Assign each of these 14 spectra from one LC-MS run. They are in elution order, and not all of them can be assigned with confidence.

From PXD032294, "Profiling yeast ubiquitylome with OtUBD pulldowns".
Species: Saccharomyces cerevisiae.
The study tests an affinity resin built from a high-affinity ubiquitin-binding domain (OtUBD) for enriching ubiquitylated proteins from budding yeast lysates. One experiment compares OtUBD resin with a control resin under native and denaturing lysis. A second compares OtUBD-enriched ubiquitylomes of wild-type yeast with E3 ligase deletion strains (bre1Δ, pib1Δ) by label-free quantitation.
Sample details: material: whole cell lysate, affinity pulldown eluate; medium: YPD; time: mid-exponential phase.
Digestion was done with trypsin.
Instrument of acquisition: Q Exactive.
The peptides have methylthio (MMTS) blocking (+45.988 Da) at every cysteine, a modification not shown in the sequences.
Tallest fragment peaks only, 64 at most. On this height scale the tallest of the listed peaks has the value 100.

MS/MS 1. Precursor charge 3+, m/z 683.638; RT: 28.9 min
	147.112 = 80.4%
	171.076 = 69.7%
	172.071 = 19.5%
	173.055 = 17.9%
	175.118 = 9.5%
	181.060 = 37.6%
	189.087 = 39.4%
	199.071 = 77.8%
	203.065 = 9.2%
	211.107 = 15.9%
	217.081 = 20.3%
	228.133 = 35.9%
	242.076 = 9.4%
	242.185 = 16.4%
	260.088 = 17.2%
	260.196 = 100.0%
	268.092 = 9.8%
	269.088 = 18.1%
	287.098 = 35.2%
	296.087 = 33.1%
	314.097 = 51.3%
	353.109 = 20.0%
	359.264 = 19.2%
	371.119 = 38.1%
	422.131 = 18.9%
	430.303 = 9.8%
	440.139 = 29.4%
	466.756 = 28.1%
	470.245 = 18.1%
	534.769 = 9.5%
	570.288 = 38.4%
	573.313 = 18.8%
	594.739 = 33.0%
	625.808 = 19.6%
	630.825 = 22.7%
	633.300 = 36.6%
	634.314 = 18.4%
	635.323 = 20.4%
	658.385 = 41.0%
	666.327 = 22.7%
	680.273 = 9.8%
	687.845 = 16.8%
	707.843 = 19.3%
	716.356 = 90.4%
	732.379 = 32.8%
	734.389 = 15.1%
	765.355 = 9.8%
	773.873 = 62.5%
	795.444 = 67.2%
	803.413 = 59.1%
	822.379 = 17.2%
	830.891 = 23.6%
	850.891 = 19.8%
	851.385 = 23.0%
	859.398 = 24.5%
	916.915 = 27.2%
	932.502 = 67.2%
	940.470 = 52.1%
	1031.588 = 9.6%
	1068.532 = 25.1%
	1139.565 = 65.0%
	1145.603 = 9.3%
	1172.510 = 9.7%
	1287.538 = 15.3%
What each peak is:
y1+ 147.11
y2+ 260.20
y3+ 359.26
y4+ 430.30
y6+ 658.39
y7+ 795.44
y8+ 932.50
y8++ 466.76
y10+ 1145.60
y10++ 573.31
y11++ 630.83
y12++ 687.85
y13++ 716.36
y14++ 773.87
y15++ 830.89
y16++ 859.40
y17++ 916.92
b2+ 217.08
y2-H2O+ 242.19
y13-NH3++ 707.84
y14-NH3++ 765.36
y15-NH3++ 822.38
y16-NH3++ 850.89
b2-H2O+ 199.07
b3-H2O+ 314.10
b4-H2O+ 371.12
a2+ 189.09
internal GN 172.07
internal DG 173.06
internal SD 203.07
internal SDG-H2O 242.08
internal SDG 260.09
internal DGN 287.10
y16-NH3++ iso1 851.39
Top hit: ESDGNN[Deamidated]GNDNVHHNNAVIK
Confidence: 98%
Modifications: deamidation on N6
Protein: Transcriptional activator of sulfur metabolism MET4 (MET4, P32389)
Residues: 496-514
Residues the ladder does not order: E1-S2, N10-V11

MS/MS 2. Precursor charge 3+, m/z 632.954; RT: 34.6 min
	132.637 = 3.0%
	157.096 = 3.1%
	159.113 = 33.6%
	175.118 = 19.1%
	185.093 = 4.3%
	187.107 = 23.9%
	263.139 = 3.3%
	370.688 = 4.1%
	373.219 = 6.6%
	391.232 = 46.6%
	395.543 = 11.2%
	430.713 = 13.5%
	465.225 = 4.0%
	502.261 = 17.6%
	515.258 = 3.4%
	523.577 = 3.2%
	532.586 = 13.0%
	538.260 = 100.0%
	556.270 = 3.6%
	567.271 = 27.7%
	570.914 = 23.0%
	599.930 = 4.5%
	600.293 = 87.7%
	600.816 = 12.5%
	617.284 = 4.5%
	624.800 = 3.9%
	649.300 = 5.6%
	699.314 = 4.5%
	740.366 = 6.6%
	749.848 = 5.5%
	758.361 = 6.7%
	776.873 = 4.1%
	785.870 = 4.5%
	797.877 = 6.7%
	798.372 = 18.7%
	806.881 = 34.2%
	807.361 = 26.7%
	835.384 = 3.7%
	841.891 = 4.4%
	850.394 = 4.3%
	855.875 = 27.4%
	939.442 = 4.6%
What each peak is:
y1+ 175.12
y3+ 373.22
y4+ 502.26
y5+ 617.28
y7++ 430.71
y11++ 699.31
y14++ 855.88
y14+++ 570.91
y15+++ 599.93
b2+ 187.11
y8-H3PO4++ 465.23
y13-H3PO4++ 758.36
y14-H3PO4++ 806.88
y15-H3PO4++ 850.39
b9-H3PO4+ 939.44
b12-H3PO4++ 649.30
a2+ 159.11
precursor-H3PO4+++ 600.29
internal SP-CO 157.10
internal SP 185.09
Top hit: VSPSEDRVS[Phospho]SRDETPR
Confidence: 85%
Other candidates: VSPSEDRVSS[Phospho]RDETPR 10%
The peaks do not settle the modification site.
Modifications: phosphorylation on S9
Protein: Uncharacterized protein YHR097C (YHR097C, P38809)
Residues: 24-39
Residues the ladder does not order: P3-E5, D6-S9, S10-R11, T14-P15

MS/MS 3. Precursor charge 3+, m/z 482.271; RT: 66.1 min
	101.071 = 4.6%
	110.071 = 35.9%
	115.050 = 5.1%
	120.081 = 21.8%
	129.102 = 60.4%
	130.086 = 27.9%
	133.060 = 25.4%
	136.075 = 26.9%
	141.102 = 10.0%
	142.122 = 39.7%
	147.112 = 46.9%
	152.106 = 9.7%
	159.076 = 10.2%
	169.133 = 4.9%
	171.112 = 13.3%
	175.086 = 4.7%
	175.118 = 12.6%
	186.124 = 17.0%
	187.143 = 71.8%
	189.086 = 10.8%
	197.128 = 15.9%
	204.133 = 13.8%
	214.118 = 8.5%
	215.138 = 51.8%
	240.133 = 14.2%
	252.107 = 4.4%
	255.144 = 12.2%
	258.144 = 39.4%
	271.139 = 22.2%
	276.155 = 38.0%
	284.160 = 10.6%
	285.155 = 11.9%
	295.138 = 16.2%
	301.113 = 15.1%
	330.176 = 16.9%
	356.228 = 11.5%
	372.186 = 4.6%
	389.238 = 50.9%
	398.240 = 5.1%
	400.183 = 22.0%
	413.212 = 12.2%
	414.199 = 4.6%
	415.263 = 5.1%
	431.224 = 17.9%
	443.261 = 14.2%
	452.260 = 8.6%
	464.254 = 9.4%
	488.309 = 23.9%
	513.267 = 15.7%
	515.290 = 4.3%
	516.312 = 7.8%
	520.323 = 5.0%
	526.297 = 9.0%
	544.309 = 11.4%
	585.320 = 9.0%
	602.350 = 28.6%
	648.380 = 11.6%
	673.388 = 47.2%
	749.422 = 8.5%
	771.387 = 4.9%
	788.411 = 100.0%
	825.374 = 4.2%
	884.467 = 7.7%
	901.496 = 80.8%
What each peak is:
y1+ 147.11
y2+ 276.16
y3+ 389.24
y4+ 488.31
y5+ 602.35
y6+ 673.39
y7+ 788.41
y8+ 901.50
b2+ 215.14
b4+ 544.31
y1-H2O+ 129.10
y1-NH3+ 130.09
y2-H2O+ 258.14
y7-NH3+ 771.39
y8-NH3+ 884.47
b2-H2O+ 197.13
b3-H2O+ 284.16
b4-H2O+ 526.30
a2+ 187.14
a4+ 516.31
internal NV-CO 186.12
internal TS 189.09
internal NV 214.12
internal ANV 285.16
internal DAN 301.11
internal SK[GG] 330.18
internal K[GG]I 356.23
internal ANVI 398.24
internal DANV 400.18
internal TSK[GG]-H2O 413.21
internal IDAN 414.20
internal TSK[GG] 431.22
internal SK[GG]I 443.26
Top hit: ITSK[GG]IDANVIEK
Confidence: 90%
Modifications: a diglycine remnant of ubiquitin on K4
Protein: Uridine permease (FUI1, P38196)
Residues: 40-51
Residues the ladder does not order: I1-T2, S3-K4

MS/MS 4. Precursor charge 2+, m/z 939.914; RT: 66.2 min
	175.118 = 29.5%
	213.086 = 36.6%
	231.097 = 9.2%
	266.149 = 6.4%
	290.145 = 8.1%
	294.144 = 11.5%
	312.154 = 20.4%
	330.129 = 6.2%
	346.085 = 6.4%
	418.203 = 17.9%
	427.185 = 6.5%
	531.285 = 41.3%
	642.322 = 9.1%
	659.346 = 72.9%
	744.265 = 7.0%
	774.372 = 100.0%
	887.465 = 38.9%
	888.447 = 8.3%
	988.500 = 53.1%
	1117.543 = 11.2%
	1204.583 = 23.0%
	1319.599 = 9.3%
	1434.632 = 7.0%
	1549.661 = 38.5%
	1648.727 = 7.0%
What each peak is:
y1+ 175.12
y2+ 290.15
y3+ 418.20
y4+ 531.29
y5+ 659.35
y6+ 774.37
y8+ 988.50
y9+ 1117.54
y10+ 1204.58
y11+ 1319.60
y12+ 1434.63
y13+ 1549.66
y14+ 1648.73
b2+ 231.10
y5-NH3+ 642.32
b2-H2O+ 213.09
b3-H2O+ 312.15
b4-H2O+ 427.19
b7-H2O+ 744.27
internal VDD 330.13
internal DDD 346.09
Top hit: ETVDDDSETLN[Deamidated]QLQDR
Confidence: 98%
Modifications: deamidation on N11
Protein: Uncharacterized protein YHR097C (YHR097C, P38809)
Residues: 197-212
Residues the ladder does not order: E1-T2, T9-L10

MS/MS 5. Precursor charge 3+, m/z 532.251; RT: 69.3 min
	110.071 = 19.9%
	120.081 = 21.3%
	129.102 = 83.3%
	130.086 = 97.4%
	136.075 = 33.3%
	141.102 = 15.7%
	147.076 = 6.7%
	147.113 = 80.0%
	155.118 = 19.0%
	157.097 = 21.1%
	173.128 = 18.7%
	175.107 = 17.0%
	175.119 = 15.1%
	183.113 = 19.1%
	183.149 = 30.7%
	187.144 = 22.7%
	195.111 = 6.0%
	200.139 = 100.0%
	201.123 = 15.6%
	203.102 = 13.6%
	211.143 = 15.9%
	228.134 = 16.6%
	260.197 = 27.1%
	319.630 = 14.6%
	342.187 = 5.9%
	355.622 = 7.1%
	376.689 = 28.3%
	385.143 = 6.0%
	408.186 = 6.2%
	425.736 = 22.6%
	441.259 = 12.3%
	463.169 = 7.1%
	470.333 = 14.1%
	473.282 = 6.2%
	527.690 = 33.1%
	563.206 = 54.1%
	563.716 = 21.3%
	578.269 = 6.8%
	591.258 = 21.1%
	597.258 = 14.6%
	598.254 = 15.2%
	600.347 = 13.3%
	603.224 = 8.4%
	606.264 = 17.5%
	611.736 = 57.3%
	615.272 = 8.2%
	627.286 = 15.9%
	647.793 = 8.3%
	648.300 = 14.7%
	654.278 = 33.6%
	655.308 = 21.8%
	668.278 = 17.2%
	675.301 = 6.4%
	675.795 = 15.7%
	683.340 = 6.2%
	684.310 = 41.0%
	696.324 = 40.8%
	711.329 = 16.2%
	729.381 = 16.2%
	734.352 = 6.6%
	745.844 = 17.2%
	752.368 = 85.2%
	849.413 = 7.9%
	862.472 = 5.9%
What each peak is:
y1+ 147.11
y2+ 260.20
y3++ 187.14
y4+ 470.33
y11++ 627.29
y12++ 684.31
b2+ 228.13
y1-H2O+ 129.10
y1-NH3+ 130.09
y12-H2O++ 675.30
y12-NH3++ 675.80
a2+ 200.14
Top hit: NINTNDSQEAPILK, carrying a calcium ion in place of two protons (+37.947 Da) at an undetermined site
Confidence: 40%

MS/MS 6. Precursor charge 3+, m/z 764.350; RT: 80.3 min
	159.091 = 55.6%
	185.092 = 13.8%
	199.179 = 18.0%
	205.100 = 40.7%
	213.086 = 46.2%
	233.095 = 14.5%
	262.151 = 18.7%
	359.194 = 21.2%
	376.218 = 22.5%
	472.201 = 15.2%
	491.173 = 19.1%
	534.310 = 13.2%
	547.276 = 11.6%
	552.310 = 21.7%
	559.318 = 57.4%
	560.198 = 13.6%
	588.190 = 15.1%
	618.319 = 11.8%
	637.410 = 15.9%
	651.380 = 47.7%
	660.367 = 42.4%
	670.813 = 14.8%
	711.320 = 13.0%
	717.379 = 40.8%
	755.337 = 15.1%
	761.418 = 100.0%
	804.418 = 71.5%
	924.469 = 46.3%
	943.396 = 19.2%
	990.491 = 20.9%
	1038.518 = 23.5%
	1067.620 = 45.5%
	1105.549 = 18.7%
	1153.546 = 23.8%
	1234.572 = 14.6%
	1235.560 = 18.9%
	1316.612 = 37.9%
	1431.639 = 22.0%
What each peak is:
y3+ 376.22
y6+ 717.38
y6++ 359.19
y7+ 804.42
y8+ 990.49
y9+ 1105.55
y10+ 1234.57
b2+ 233.10
b8+ 943.40
b8++ 472.20
a2+ 205.10
Imm-W 159.09
Top hit: TMDKHTNDIEDWSNNIQTK selected as M+1
Confidence: 90%
Modifications: none
Protein: Chitin synthase 3 (CHS3, P29465)
Residues: 493-511
Residues the ladder does not order: T1-M2, D3-D8, N14-I16, Q17-K19

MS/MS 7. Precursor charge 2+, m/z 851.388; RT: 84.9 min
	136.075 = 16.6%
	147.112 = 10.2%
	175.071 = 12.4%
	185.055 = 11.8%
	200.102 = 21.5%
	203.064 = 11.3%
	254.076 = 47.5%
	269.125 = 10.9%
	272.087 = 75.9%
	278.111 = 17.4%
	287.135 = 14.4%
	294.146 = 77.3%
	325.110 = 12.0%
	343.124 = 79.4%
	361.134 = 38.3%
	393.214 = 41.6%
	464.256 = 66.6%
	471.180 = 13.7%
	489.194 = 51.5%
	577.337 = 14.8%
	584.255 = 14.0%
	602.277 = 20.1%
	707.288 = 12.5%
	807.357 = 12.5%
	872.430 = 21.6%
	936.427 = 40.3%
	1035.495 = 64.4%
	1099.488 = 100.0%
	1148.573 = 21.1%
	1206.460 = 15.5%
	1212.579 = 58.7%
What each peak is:
y1+ 147.11
y2+ 294.15
y3+ 393.21
y4+ 464.26
y5+ 577.34
y8+ 936.43
y9+ 1099.49
y10+ 1212.58
b2+ 203.06
b4+ 361.13
b5+ 489.19
b6+ 602.28
y8-CH4SO+ 872.43
y9-CH4SO+ 1035.50
y10-CH4SO+ 1148.57
b2-H2O+ 185.06
b3-H2O+ 272.09
b4-H2O+ 343.12
b5-H2O+ 471.18
a2+ 175.07
internal AQ 200.10
internal SAQ-H2O 269.13
internal SAQ 287.14
Imm-Y 136.08
Top hit: DSSAQIYDDEIAVM[Oxidation]K selected as M+1
Confidence: 99%
Modifications: oxidation on M14
Protein: Arrestin-related trafficking adapter 5 (ART5, P53244)
Residues: 383-397
Residues the ladder does not order: D1-S2, S3-A4, D8-E10

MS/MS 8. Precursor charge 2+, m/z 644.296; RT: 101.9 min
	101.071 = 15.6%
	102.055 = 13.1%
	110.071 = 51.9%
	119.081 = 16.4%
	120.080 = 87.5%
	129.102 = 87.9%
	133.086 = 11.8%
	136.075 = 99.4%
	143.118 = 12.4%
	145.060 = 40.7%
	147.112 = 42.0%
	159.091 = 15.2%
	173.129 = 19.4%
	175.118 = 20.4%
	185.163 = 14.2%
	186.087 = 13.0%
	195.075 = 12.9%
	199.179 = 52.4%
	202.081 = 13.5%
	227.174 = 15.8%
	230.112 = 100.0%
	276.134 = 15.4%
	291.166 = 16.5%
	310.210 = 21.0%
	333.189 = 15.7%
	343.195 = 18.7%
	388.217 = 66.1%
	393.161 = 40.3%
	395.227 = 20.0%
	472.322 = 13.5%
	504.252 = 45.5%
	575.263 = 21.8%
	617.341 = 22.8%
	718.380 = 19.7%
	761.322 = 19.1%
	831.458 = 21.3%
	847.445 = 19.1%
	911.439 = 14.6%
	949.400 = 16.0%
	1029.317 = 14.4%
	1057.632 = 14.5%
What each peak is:
y1+ 147.11
y2+ 333.19
y4+ 504.25
y5+ 617.34
y7+ 911.44
b2+ 145.06
b3+ 202.08
y1-H2O+ 129.10
y7-CH4SO+ 847.45
Imm-F 120.08
Imm-W 159.09
Top hit: SGGSSFM[Oxidation]LGNWK selected as M+1
Confidence: 99%
Modifications: oxidation on M7
Protein: Heme-responsive zinc finger transcription factor HAP1 (HAP1, P0CE41)
Residues: 1161-1172
Residues the ladder does not order: S1-G2, F6-M7, G9-N10

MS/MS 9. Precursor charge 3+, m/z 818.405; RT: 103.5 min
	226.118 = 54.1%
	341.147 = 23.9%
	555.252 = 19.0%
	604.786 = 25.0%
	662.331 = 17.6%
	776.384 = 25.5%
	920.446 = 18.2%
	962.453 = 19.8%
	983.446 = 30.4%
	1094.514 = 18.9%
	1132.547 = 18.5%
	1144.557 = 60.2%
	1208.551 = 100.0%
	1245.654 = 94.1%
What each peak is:
y4+ 555.25
y8+ 983.45
y10+ 1208.55
y10++ 604.79
b6+ 776.38
b8+ 962.45
b10+ 1132.55
b11+ 1245.65
y10-CH4SO+ 1144.56
internal PQ 226.12
Top hit: KFEQDKAN[Deamidated]GLIPQDAEINM[Oxidation]FK
Confidence: 80%

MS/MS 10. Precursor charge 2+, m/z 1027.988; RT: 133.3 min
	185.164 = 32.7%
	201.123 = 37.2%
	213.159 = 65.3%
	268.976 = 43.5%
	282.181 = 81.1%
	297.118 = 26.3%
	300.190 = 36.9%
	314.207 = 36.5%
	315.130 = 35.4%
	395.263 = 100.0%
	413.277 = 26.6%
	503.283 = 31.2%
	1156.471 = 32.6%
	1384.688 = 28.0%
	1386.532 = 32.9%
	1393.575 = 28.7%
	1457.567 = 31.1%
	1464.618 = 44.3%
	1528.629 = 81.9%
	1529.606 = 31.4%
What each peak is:
y4+ 503.28
y9+ 1156.47
y11+ 1386.53
y12+ 1457.57
y13+ 1528.63
b2+ 213.16
b3+ 300.19
b4+ 413.28
y12-CH4SO+ 1393.58
y13-CH4SO+ 1464.62
b3-H2O+ 282.18
b4-H2O+ 395.26
a2+ 185.16
internal LS 201.12
internal LSL 314.21
Top hit: VLSLIAADDM[Oxidation]DDFEDLQK selected as M+1
Confidence: 90%
Modifications: oxidation on M10
Protein: Calcium-channel protein CCH1 (CCH1, P50077)
Residues: 174-191
Residues the ladder does not order: V1-L2, M10-E14, D15-K18

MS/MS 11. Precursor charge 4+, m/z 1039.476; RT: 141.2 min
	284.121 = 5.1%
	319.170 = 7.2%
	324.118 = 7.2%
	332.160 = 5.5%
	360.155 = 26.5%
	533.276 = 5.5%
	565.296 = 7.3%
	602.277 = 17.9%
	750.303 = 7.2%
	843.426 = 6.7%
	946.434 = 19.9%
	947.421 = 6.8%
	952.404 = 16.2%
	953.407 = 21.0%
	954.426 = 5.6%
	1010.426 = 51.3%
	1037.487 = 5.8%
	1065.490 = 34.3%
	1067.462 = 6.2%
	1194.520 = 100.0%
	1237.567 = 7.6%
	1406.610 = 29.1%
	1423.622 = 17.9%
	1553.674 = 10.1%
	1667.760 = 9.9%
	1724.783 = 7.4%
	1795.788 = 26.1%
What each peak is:
y3+ 319.17
y10+ 1010.43
y12+ 1237.57
y14+ 1423.62
b8+ 953.41
b14+ 1667.76
b16++ 947.42
y10-CH4SO+ 946.43
y14-NH3+ 1406.61
y23-NH3++ 1065.49
internal PDF 360.16
internal PDAPLA 565.30
internal PDFIE 602.28
Top hit: [Carbamyl]-SYGREDTTIEPDFIEPDAPLAASGGVADNIGGTM[Oxidation]QNSGSR
Confidence: 25%

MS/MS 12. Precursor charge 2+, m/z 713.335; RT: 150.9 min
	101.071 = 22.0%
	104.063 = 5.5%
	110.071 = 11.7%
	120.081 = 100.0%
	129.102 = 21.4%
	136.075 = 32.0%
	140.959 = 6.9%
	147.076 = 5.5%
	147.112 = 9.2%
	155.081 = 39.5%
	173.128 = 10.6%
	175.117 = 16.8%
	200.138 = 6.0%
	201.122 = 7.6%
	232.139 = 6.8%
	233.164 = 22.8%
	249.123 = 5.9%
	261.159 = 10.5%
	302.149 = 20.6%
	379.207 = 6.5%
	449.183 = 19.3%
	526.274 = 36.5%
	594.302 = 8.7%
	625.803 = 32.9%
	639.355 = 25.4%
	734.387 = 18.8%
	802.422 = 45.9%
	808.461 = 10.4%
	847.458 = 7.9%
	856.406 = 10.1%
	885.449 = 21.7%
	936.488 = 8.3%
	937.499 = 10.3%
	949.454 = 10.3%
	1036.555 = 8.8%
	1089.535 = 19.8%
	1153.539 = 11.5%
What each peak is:
y1+ 175.12
y2+ 232.14
y3+ 379.21
y4+ 526.27
y5+ 639.36
y6+ 802.42
y7+ 949.45
y9+ 1153.54
y10++ 625.80
a2+ 147.08
internal PG 155.08
internal LF-CO 233.16
internal LF 261.16
internal PGF 302.15
internal PGFM[Oxidation] 449.18
Imm-F 120.08
Imm-Y 136.08
Top hit: SSPGFM[Oxidation]YLFFGR selected as M+1
Confidence: 99%
Modifications: oxidation on M6
Protein: Sterol esterase TGL1 (TGL1, P34163)
Residues: 247-258
Residues the ladder does not order: G4-F5

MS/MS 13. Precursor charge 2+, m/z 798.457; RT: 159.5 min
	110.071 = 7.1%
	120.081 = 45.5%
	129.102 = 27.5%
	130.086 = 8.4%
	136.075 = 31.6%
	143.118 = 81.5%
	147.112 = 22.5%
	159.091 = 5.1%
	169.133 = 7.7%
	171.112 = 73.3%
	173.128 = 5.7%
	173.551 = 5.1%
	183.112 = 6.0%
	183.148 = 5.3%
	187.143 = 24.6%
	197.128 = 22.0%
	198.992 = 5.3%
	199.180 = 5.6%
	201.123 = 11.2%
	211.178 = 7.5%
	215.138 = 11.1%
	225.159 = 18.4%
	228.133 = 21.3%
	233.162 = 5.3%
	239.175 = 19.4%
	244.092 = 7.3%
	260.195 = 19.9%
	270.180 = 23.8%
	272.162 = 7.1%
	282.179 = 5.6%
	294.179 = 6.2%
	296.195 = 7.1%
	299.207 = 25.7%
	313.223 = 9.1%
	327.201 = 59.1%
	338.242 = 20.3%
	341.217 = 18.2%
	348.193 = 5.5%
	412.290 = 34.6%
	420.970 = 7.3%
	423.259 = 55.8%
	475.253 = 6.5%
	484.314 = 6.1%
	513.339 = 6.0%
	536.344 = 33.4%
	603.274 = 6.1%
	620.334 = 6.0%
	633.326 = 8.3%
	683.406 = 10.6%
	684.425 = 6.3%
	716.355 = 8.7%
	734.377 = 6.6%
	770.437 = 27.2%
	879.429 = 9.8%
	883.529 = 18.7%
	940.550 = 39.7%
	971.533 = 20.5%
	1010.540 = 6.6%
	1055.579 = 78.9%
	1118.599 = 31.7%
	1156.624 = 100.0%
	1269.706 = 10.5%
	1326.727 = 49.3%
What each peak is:
y1+ 147.11
y2+ 260.20
y3+ 423.26
y4+ 536.34
y5+ 683.41
y6+ 770.44
y7+ 883.53
y8+ 940.55
y9+ 1055.58
y10+ 1156.62
y11+ 1269.71
y12+ 1326.73
b2+ 171.11
b3+ 270.18
b4+ 327.20
y1-H2O+ 129.10
y1-NH3+ 130.09
a2+ 143.12
a4+ 299.21
internal LS-CO 173.13
internal LS-H2O 183.11
internal LT-CO 187.14
internal LT-H2O 197.13
internal LS 201.12
internal LT 215.14
internal LSF 348.19
Imm-F 120.08
Imm-Y 136.08
Top hit: GIVGLTN[Deamidated]GLSFIYLK
Confidence: 99%
Modifications: deamidation on N7
Protein: Dol-P-Man:Man(7)GlcNAc(2)-PP-Dol alpha-1,6-mannosyltransferase (ALG12, P53730)
Residues: 98-112
Residues the ladder does not order: G1-I2

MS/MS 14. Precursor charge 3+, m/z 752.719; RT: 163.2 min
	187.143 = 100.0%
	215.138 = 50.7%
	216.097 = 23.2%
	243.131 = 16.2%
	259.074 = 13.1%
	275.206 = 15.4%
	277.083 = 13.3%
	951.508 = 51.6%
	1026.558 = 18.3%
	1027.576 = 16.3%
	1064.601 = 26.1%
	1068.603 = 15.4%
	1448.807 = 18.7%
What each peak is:
y2+ 275.21
y8+ 951.51
y9+ 1064.60
b2+ 216.10
Top hit: SQEM[Oxidation]TALATELLDTIEAFKK selected as M+1
Confidence: 60%